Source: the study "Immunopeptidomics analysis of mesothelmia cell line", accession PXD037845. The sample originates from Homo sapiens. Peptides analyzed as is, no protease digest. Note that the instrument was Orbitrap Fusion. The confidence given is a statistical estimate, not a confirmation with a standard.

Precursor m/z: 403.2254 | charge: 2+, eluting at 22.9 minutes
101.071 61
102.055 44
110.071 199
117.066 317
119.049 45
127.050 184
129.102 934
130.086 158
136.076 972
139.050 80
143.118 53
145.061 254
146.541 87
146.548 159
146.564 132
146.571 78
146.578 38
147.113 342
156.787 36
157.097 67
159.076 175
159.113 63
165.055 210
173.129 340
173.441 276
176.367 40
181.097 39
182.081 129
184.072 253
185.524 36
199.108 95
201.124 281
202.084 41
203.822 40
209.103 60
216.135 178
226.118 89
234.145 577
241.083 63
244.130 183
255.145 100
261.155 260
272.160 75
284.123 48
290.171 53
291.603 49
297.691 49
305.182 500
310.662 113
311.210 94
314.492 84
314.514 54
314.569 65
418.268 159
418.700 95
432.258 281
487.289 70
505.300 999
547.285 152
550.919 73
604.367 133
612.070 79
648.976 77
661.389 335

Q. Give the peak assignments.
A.
y1 +K	147.113
y2 +S	234.145
y3 +A	305.182
y4 +L	418.268
y5 +S	505.300
y6 +V	604.367
y7 +G	661.389
b2 +GS	145.061
b3 +G	202.084
y1-H2O	129.102
y1-NH3	130.086
y2-H2O	216.135
y4-NH3++	201.124
y5-H2O	487.289
b2-H2O	127.050
b3-H2O	184.072
a2	117.066
int. GV	157.097
int. AS	159.076
int. SGV-H2O	226.118
int. SGV	244.130
int. SLA	272.160

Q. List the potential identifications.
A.
  GSGVSLASK: very high, 99%

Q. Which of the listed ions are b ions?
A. b2 and b3.

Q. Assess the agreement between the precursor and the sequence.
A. The calculated m/z equals 403.2243; accordingly, the error equals +2.6 ppm.

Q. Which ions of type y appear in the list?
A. y1, y2, y3, y4, y5, y6 and y7.

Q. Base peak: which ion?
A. The annotation at m/z 505.300 is y5, which stands for the last 5 residues (SLASK), charge 1+.